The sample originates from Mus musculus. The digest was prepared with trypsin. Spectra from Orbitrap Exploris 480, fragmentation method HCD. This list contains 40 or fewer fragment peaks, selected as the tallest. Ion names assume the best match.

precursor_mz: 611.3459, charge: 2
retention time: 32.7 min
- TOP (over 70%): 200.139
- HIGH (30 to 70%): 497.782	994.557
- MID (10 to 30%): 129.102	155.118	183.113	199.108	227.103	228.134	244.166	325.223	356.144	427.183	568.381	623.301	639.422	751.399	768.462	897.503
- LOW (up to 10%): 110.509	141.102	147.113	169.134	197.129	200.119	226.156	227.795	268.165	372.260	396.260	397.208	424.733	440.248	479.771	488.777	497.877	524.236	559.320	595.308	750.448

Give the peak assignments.
m/z 147.113: y1 +K
m/z 244.166: y2 +P
m/z 372.260: y3 +K
m/z 568.381: y5 +PV
m/z 639.422: y6 +A
m/z 768.462: y7 +E
m/z 897.503: y8 +E
m/z 994.557: y9 +P
m/z 497.782: y9²⁺
m/z 228.134: b2 +NI
m/z 129.102: y1-H2O
m/z 226.156: y2-H2O
m/z 750.448: y7-H2O
m/z 440.248: y8-H2O²⁺
m/z 488.777: y9-H2O²⁺
m/z 200.139: a2
m/z 169.134: int. PV-CO
m/z 197.129: int. PV
m/z 199.108: int. PE-CO
m/z 227.103: int. PE
m/z 268.165: int. APV
m/z 325.223: int. PVK
m/z 356.144: int. PEE
m/z 396.260: int. APVK
m/z 397.208: int. EAPV
m/z 427.183: int. PEEA
m/z 524.236: int. PEEAP
m/z 623.301: int. PEEAPV

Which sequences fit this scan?
NIPEEAPVKPK 0.99